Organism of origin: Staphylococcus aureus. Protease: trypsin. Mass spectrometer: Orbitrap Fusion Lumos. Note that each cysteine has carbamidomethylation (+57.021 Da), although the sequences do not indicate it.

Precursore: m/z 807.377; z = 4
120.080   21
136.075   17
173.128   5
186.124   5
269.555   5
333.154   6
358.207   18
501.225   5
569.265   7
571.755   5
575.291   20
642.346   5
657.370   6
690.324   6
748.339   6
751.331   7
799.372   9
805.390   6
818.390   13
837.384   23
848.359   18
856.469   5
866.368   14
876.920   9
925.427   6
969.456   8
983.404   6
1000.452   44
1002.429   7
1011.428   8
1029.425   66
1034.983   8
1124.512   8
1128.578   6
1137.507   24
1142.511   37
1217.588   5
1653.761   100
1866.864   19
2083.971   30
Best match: EQGHDLADYIFANVGTGTSLHYFDGQSQR
How sure: confident, 99%
Modifications: none
Molecular formula: C141H204N40O48
Intensity explained: 80%
Bonds covered: 14 of 28
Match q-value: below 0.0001
Species: Staphylococcus aureus
Neutral mass: 3225.479 Da
Stretches of unproven order: E1-A7, G15-T16, G17-L20, G25-R29
Matched peaks: immonium F (120.080) | immonium Y (136.075) | internal FAN (333.154) | y9++ (569.265) | b10++ (571.755) | y5 (575.291) | y6 (690.324) | y13++ (748.339) | b7 (751.331) | y15-H2O++ (818.390) | y7 (837.384) | b8-H2O (848.359) | b8 (866.368) | y16++ (876.920) | y17-NH3++ (925.427) | y18++ (969.456) | y8-NH3 (983.404) | y8 (1000.452) | b9-H2O (1011.428) | b9 (1029.425) | b10-H2O (1124.512) | y9 (1137.507) | b10 (1142.511) | y15 (1653.761) | y17 (1866.864)